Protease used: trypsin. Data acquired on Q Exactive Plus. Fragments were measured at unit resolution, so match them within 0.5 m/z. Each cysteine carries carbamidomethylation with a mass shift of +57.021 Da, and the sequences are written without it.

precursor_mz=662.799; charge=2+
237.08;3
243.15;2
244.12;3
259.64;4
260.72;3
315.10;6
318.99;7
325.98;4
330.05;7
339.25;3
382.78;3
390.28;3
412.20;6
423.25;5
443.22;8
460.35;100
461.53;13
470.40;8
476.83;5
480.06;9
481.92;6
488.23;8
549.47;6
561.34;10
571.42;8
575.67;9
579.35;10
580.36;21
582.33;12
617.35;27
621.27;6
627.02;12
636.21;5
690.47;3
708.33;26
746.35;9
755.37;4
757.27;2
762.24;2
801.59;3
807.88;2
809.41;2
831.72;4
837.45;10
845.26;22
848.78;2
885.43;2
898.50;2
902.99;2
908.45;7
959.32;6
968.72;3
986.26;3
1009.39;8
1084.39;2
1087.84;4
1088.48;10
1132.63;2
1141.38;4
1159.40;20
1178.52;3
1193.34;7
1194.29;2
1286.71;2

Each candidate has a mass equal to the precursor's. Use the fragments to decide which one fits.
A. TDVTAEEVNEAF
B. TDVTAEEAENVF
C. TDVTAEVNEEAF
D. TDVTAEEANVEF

A (TDVTAEEVNEAF). Matching b and y ions: 14 for A, 9 for B, 10 for C and 9 for D.

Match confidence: 99%
Matched peaks: 237.08 = y2, 460.35 = a5, 470.40 = b5-H2O, 480.06 = y4, 488.23 = b5, 561.34 = y5-H2O, 579.35 = y5, 617.35 = b6, 708.33 = y6, 746.35 = b7, 837.45 = y7, 845.26 = b8, 908.45 = y8, 959.32 = b9, 1009.39 = y9, 1088.48 = b10, 1141.38 = b11-H2O, 1159.40 = b11